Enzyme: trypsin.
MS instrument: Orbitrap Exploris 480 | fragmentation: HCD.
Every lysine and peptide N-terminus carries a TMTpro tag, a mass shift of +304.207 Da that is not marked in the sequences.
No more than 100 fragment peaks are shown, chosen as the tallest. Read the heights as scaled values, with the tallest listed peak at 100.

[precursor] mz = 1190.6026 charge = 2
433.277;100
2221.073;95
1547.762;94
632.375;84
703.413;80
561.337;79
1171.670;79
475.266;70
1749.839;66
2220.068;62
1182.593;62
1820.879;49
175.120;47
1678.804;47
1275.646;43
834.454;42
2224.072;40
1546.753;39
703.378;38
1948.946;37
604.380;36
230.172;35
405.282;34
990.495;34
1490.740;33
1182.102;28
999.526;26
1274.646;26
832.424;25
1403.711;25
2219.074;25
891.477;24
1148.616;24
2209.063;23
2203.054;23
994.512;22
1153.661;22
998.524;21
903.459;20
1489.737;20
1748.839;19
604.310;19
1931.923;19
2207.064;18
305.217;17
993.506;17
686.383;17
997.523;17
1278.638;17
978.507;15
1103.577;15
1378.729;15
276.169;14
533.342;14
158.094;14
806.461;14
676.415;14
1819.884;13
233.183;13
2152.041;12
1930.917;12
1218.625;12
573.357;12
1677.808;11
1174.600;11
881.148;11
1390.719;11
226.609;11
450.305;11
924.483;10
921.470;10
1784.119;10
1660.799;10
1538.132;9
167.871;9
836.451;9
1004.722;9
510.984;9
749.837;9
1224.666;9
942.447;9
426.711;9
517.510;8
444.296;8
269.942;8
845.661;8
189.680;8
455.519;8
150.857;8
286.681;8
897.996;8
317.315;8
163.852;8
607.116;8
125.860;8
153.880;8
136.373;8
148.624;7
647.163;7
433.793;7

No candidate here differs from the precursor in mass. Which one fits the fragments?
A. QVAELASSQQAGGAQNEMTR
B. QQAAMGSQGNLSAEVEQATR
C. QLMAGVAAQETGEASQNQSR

B - QQAAMGSQGNLSAEVEQATR. Tally of matched b and y ions: 3 for A, 22 for B and 2 for C.

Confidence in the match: secure, 99%
Assignments:
| m/z | ion |
|---|---|
| 158.094 | y1-NH3 |
| 175.120 | y1 |
| 276.169 | y2 |
| 305.217 | whole tag |
| 405.282 | a1 |
| 433.277 | b1 |
| 475.266 | y4 |
| 533.342 | a2 |
| 561.337 | b2 |
| 604.310 | y5 |
| 604.380 | a3 |
| 632.375 | b3 |
| 686.383 | b4-NH3 |
| 703.378 | y6 |
| 703.413 | b4 |
| 806.461 | a5 |
| 832.424 | y7 |
| 834.454 | b5 |
| 891.477 | b6 |
| 903.459 | y8 |
| 978.507 | b7 |
| 990.495 | y9 |
| 1103.577 | y10 |
| 1182.102 | precursor-NH3²⁺ |
| 1182.593 | precursor-NH3²⁺ 13C |
| 1274.646 | y12 |
| 1390.719 | b11 |
| 1489.737 | y14 |
| 1490.740 | y14 13C |
| 1546.753 | y15 |
| 1660.799 | b14-NH3 |
| 1748.839 | y17 |
| 1819.884 | y18 |
| 1930.917 | y19-NH3 |
| 1931.923 | y19-NH3 13C |